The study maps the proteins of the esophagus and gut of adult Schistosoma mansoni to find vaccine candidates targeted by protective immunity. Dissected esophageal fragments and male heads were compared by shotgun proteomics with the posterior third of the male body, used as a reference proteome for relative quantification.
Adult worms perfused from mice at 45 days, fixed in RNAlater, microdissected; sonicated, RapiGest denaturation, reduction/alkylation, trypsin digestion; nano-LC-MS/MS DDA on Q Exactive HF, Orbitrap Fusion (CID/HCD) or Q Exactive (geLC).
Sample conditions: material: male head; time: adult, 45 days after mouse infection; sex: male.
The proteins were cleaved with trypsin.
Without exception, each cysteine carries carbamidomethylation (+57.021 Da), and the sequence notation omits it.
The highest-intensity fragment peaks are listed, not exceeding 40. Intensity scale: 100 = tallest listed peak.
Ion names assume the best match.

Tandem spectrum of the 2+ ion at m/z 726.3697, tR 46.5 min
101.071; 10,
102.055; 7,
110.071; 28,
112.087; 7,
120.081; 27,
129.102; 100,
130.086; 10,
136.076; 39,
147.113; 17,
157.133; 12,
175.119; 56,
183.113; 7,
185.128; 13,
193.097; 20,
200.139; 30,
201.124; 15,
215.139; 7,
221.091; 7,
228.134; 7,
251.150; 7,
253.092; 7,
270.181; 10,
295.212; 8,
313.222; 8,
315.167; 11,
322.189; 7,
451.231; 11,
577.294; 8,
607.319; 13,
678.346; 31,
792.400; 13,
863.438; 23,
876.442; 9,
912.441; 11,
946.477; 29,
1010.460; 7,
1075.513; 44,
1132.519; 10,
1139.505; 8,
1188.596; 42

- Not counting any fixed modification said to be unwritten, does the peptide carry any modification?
  Yes. The peptide carries the following: oxidation on M5.

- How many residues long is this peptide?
  The peptide has 13 residues.

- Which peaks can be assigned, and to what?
  y1+: 175.119
y10-CH4SO+: 1075.513
y11-CH4SO+: 1188.596
b2+: 200.139
y9-CH4SO+: 946.477
imm. F: 120.081
y8+: 863.438
y5+: 607.319
y7+: 792.400
y3+: 451.231
y10+: 1139.505
b3+: 313.222
b3-H2O+: 295.212
b2-NH3+: 183.113
internal AGV: 228.134
imm. E: 102.055
imm. R-NH3: 112.087
y9+: 1010.460

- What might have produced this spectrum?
  AKLEM[+15.9949]ANAGVFER
Estimated probability: 0.99

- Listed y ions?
  y1, y3, y5, y7, y8, y9 and y10.

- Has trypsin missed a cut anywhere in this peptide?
  1, located after K2.

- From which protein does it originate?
  Secretory carrier-associated membrane protein (A0A3Q0KL87), residues 292 to 304.